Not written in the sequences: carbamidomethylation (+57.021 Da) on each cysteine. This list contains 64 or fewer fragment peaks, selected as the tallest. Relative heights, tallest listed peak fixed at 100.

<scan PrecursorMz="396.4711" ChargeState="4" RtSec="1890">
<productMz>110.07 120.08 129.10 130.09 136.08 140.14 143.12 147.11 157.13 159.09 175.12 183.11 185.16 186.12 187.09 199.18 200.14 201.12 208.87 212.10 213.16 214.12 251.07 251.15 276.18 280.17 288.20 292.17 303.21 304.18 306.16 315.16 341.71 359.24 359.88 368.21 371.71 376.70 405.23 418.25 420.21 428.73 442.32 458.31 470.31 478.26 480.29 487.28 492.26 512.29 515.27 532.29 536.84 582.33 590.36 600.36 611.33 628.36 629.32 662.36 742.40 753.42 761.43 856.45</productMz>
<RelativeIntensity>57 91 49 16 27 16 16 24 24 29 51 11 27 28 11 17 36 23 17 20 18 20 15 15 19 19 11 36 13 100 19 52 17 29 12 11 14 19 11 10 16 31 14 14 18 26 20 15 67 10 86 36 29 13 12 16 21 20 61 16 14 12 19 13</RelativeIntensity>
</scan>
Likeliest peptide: RFPNLVNLHSVMR (very high, 99%)
Chemical formula: C70H115N23O17S | Monoisotopic mass: 1581.8562 Da | Precursor mass error: -0.6 ppm | Share of listed intensity explained: 56% | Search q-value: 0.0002 | Measured neutral mass: 1581.855 Da | Order taken from the database: R1-F2, P3-N4
Assigned peaks: 175.12: y1+; 306.16: y2+; 405.23: y3+; 492.26: y4+; 629.32: y5+; 315.16: y5++; 742.40: y6+; 371.71: y6++; 856.45: y7+; 428.73: y7++; 478.26: y8++; 304.18: b2+; 515.27: b4+; 628.36: b5+; 420.21: y7-NH3++; 611.33: b5-NH3+; 276.18: a2+; 487.28: a4+; 600.36: a5+; 185.16: internal LV-CO; 186.12: internal VN-CO; 212.10: internal PN; 213.16: internal LV; 214.12: internal VN; 251.15: internal LH; 110.07: immonium H; 120.08: immonium F

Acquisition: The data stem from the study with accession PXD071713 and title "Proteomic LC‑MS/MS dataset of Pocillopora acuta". Derived from Pocillopora acuta. Sample conditions: material: whole larvae (pool of 10); time: planula larva. Digestion: trypsin. MS2 spectra: HCD, acquired on Q Exactive HF.